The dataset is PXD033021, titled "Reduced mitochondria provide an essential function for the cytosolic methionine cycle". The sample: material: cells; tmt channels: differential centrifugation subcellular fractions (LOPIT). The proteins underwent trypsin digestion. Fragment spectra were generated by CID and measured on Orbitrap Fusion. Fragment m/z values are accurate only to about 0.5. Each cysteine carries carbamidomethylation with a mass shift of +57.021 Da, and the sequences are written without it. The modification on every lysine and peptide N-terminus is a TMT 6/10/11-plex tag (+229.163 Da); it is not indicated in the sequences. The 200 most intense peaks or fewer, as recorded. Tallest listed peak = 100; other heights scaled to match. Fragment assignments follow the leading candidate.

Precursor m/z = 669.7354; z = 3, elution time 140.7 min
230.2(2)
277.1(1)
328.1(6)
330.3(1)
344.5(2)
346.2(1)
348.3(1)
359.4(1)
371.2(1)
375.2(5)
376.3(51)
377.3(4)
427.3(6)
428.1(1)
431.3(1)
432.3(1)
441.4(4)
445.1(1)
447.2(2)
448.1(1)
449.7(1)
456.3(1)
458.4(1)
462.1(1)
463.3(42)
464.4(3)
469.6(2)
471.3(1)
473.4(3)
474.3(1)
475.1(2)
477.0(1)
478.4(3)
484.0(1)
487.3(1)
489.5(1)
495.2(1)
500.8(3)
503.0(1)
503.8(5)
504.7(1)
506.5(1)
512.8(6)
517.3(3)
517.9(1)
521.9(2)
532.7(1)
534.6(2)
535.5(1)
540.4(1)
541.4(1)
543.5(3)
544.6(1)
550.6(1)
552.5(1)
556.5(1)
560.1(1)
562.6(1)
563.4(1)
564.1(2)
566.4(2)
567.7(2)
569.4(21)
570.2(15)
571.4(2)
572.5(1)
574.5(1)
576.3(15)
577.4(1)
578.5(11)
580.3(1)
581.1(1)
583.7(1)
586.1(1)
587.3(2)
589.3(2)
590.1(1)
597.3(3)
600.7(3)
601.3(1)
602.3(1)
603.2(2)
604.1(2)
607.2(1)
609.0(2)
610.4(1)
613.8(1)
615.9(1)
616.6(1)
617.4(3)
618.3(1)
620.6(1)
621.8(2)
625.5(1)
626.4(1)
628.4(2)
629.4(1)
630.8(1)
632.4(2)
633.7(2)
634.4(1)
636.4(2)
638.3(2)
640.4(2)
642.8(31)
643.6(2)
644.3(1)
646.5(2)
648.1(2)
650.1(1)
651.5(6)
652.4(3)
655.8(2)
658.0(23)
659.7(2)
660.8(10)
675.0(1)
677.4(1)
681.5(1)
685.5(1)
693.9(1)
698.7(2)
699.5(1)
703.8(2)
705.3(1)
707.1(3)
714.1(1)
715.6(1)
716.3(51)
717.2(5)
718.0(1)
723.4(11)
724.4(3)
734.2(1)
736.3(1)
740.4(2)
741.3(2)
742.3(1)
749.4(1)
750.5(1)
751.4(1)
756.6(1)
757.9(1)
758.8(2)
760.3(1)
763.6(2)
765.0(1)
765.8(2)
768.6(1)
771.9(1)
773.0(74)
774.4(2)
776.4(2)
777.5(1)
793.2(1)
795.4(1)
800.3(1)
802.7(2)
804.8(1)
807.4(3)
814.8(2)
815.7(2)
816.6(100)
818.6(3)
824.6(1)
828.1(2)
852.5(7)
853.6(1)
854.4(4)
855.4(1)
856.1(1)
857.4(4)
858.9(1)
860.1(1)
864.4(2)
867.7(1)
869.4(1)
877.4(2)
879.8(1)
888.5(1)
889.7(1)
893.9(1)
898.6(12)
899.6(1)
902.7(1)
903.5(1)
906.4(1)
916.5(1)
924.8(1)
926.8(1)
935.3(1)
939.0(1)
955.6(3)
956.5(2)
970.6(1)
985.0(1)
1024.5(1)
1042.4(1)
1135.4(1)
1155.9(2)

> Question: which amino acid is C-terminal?
K, lysine.

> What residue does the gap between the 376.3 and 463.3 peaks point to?
With a residue mass of 87.0, serine (S) matches the gap of 87.0.

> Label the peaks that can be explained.
376.3 y1, 463.3 y2, 576.3 y3, 723.4 y4, 852.5 y5, 955.6 b7, 478.4 b7++, 521.9 b8++, 578.5 b9++, 642.8 b10++, 716.3 b11++, 773.0 b12++, 816.6 b13++, 569.4 b9-H2O++, 377.3 y1 isotope, 464.4 y2 isotope, 577.4 y3 isotope, 853.6 y5 isotope, 956.5 b7 isotope

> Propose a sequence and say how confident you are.
AQAQLLTSIEFISK (99%)

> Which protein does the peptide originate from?
Importin alpha re-exporter (PAPYR_7911, A0ABQ8UGG4), residues 102 to 115.

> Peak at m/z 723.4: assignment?
You are looking at y4 at m/z 723.4, which corresponds to the last 4 residues (FISK), charge 1+.

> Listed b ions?
b7, b8, b9, b10, b11, b12 and b13.

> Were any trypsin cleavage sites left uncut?
The peptide contains none.